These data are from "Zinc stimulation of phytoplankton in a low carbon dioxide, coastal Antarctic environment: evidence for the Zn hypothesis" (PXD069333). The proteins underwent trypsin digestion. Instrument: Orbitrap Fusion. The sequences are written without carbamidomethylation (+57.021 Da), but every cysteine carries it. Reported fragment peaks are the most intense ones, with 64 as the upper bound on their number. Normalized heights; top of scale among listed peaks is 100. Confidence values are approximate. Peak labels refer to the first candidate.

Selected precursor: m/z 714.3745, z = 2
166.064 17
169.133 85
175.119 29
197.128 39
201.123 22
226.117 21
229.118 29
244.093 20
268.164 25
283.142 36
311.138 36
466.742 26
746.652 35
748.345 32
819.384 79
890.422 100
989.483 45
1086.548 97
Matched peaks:
m/z 175.119: y(1) +R
m/z 748.345: y(6)
m/z 819.384: y(7) +A
m/z 890.422: y(8) +A
m/z 989.483: y(9) +V
m/z 1086.548: y(10) +P
m/z 229.118: b(2) +ID
m/z 201.123: a(2)
m/z 169.133: int PV-CO
m/z 197.128: int PV
m/z 268.164: int PVA
Top hit: IDIPVAASEDELR
Confidence in the match: 99%
Modified residues: none
Chemical formula: C61H102N16O23
Mass error: +2.9 ppm
Matched intensity: 75%
Bonds covered: 7 of 12
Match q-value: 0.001
Neutral mass: 1426.734 Da
Order not fixed by the main ion series: I1-D2, S8-L12